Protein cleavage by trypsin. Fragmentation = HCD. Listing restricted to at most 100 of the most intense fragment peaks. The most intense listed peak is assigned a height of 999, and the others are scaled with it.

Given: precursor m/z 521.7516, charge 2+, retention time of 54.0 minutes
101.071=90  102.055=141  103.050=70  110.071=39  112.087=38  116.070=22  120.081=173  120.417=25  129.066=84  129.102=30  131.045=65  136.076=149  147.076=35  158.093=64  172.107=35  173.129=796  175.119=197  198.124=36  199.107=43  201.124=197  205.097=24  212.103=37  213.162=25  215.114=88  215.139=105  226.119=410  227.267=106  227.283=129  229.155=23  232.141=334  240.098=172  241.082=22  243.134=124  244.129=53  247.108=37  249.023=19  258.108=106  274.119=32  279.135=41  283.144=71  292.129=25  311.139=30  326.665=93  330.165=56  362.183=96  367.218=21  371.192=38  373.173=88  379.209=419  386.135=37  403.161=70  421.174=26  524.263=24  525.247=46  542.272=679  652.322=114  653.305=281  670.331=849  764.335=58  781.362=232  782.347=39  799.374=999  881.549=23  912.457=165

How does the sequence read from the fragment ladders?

The precursor at m/z 521.7516, charge 2+, has a neutral mass of 1041.489 Da.

y ions, from the C-terminus, starting at water plus a proton (19.018):
y1 175.119: +156.101 = R
y2 232.141: +57.022 = G
y3 379.209: +147.068 = F
y4 542.272: +163.063 = Y
y5 670.331: +128.059 = Q
y6 799.374: +129.043 = E
y7 912.457: +113.083 = L/I
Step from the final y ion to the whole peptide (MH+): 130.04 = S with the terminal +43.01

With a proton (1.007) as the starting point, the b ladder from the N-terminus reads:
b1 131.045: +130.038 = S with the terminal +43.01
b2 244.129: +113.084 = L/I
b3 373.173: +129.044 = E

The match is [Carbamyl]-SLEQYFGR (calculated mass 1041.488 Da). These steps cannot tell L from I.

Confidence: highly likely, 90%
Fragment ions: y6 at 799.374, y5 at 670.331, y4 at 542.272, y3 at 379.209, b2-H2O at 226.119, y2 at 232.141, y5-NH3 at 653.305, y6-H2O at 781.362, y1 at 175.119, imm. F at 120.081, int(EQ-H2O) at 240.098, y7 at 912.457, imm. Y at 136.076, imm. E at 102.055, int(LE) at 243.134, int(EQ) at 258.108, int(LE-CO) at 215.139, y3-NH3 at 362.183, imm. Q at 101.071, b3 at 373.173, y2-NH3 at 215.114, int(YF-CO) at 283.144, a1 at 103.050, int(EQY-H2O) at 403.161, b1 at 131.045, y1-NH3 at 158.093, b2 at 244.129, y4-NH3 at 525.247, y6-NH3 at 782.347, int(LEQ) at 371.192, imm. R-NH3 at 112.087, int(YF) at 311.139, int(EQY) at 421.174, int(QY) at 292.129, int(FG) at 205.097, y4-H2O at 524.263